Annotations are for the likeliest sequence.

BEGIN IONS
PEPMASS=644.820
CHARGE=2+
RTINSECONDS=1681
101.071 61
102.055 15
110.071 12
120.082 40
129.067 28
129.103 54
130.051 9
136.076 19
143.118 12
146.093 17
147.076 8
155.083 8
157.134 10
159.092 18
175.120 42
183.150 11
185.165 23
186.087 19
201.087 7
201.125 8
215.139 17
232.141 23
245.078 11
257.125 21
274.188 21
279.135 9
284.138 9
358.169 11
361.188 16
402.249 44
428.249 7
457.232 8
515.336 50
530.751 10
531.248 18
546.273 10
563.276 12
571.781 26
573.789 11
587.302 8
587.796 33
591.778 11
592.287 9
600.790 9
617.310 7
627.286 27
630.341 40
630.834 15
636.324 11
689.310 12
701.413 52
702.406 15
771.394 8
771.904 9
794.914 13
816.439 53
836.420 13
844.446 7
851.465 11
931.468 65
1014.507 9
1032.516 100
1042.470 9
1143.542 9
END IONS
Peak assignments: 175.120 -> y1, 274.188 -> y2, 402.249 -> y3, 515.336 -> y4, 701.413 -> y5, 816.439 -> y6, 931.468 -> y7, 1032.516 -> y8, 129.067 -> b2, 257.125 -> b3, 358.169 -> b4, 457.232 -> y7-H2O++, 1014.507 -> y8-H2O, 1143.542 -> y9-NH3, 571.781 -> y9-H2O++, 600.790 -> y10-NH3++, 101.071 -> a2, 186.087 -> int. GQ, 159.092 -> imm W
Shortlist: {"AGQTDDWLQVR": "confident"}
PTMs: none
Elemental formula: C55H85N17O19
Intensity explained: 49%
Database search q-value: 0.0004
From protein: Repressor LexA (SAMN02745219_02861, A0A1M6KEX5)
Residues: 222-232

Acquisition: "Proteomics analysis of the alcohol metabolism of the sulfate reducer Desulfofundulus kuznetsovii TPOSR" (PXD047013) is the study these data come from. Organism of origin: Desulfofundulus sp. TPOSR. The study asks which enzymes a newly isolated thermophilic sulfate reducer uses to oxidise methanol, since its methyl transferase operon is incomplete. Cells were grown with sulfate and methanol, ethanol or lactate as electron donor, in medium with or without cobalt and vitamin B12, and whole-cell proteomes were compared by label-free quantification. Conditions of this sample: strain: TPOSR (DSM 110707); genome: GCF_011393055.1; material: cells; time: mid-exponential phase. Digestion was done with trypsin. Instrument: Orbitrap Exploris 480, HCD.